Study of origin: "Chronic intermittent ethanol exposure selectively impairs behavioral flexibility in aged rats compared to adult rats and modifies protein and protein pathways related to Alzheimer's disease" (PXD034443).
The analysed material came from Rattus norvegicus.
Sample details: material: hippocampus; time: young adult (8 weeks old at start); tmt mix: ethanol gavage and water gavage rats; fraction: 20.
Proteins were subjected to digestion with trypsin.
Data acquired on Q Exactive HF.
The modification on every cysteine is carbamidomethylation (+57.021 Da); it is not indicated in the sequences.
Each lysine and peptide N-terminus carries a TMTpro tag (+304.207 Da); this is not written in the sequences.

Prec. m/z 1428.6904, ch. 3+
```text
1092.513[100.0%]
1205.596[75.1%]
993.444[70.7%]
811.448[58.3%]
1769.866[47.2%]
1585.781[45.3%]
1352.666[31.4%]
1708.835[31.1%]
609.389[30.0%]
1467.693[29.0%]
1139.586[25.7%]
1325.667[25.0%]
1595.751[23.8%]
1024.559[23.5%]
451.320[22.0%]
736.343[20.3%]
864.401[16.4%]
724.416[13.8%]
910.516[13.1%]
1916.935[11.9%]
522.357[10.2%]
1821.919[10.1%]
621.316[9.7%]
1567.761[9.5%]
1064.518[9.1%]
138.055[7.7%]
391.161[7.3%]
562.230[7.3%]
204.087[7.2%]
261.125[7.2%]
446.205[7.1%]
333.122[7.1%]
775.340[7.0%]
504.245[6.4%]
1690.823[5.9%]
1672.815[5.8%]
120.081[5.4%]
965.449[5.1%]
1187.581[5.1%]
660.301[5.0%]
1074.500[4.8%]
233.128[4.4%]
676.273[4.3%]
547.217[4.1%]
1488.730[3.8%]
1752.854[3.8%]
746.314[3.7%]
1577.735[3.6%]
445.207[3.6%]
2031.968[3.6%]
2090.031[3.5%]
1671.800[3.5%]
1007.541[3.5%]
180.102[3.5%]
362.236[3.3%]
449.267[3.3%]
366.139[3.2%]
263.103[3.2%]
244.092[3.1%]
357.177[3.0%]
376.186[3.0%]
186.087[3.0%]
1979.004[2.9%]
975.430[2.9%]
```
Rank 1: GSGDDQEVLFDQILM[Oxidation]GQVDFPSPYWDNVSDSAK - 99%
Formula: C177[13C]14H285N41[15N]4O64S
Measured neutral mass: 4283.049 Da
Order not fixed by the main ion series: G3-D4, M15-V18
Annotated peaks: 451.32 -> y_1 +K, 522.36 -> y_2 +A, 609.39 -> y_3 +S, 724.42 -> y_4 +D, 811.45 -> y_5 +S, 910.52 -> y_6 +V, 1024.56 -> y_7 +N, 1139.59 -> y_8 +D, 1325.67 -> y_9 +W, 1488.73 -> y_10 +Y, 1585.78 -> y_11 +P, 1672.82 -> y_12 +S, 1769.87 -> y_13 +P, 1916.94 -> y_14 +F, 2031.97 -> y_15 +D, 362.24 -> b_1 +G, 449.27 -> b_2 +S, 621.32 -> b_4 +GD, 736.34 -> b_5 +D, 864.40 -> b_6 +Q, 993.44 -> b_7 +E, 1092.51 -> b_8 +V, 1205.60 -> b_9 +L, 1352.67 -> b_10 +F, 1467.69 -> b_11 +D, 1595.75 -> b_12 +Q, 1708.84 -> b_13 +I, 1821.92 -> b_14 +L, 1007.54 -> y_7-NH3, 1567.76 -> y_11-H2O, 1752.85 -> y_13-NH3, 975.43 -> b_7-H2O, 1074.50 -> b_8-H2O, 1187.58 -> b_9-H2O, 1577.74 -> b_12-H2O, 1690.82 -> b_13-H2O, 2090.03 -> b_17-CH4SO, 965.45 -> a_7, 1064.52 -> a_8, 186.09 -> internal-GQ, 244.09 -> internal-DQ, 261.13 -> internal-LM[Oxidation], 263.10 -> internal-FD, 333.12 -> internal-M[Oxidation]GQ, 357.18 -> internal-QEV, 376.19 -> internal-LFD, 391.16 -> internal-FDQ, 445.21 -> internal-PSPY, 446.21 -> internal-LM[Oxidation]GQ, 504.25 -> internal-LFDQ, 562.23 -> internal-PYWD, 676.27 -> internal-PYWDN, 746.31 -> internal-PSPYWD, 775.34 -> internal-PYWDNV, 120.08 -> imm(F)